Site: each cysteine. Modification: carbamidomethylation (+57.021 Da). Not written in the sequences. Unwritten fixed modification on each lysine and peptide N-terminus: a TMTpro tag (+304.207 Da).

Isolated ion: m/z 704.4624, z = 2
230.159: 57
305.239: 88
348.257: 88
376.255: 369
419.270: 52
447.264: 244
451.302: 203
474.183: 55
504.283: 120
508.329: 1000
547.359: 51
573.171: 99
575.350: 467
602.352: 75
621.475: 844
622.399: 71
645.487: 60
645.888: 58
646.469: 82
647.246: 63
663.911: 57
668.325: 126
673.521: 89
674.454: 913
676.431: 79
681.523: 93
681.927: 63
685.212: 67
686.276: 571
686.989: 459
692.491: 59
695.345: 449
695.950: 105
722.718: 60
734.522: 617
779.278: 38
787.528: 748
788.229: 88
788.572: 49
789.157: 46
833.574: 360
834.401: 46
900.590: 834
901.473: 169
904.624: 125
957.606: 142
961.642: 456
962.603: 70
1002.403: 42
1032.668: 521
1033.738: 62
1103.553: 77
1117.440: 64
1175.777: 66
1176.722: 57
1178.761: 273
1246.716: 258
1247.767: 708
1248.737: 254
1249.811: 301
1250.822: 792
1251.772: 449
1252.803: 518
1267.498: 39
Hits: {"AAGAVILGK": 0.95}
PTMs: only the fixed ones
Chemical formula: C52[13C]14H116N12[15N]4O16
Error: -0.3 ppm
Intensity explained: 39%
Bond coverage: 8 of 8
Residues the ladder does not order: none
Explained peaks:
348.257 → a1+
376.255 → b1+
451.302 → y1+
508.329 → y2+
547.359 → a4+
575.350 → b4+
695.950 → parent-NH3++
734.522 → y4+
787.528 → b6+
833.574 → y5+
900.590 → b7+
904.624 → y6+
957.606 → b8+
961.642 → y7+
1032.668 → y8+

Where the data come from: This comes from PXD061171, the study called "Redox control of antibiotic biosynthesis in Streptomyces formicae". The sample originates from Streptomyces formicae. Conditions of this sample: material: whole-cell biomass; medium: SFM agar; time: 5 days growth. Protease: trypsin. The spectra come from Orbitrap Eclipse, and fragmentation was by CID.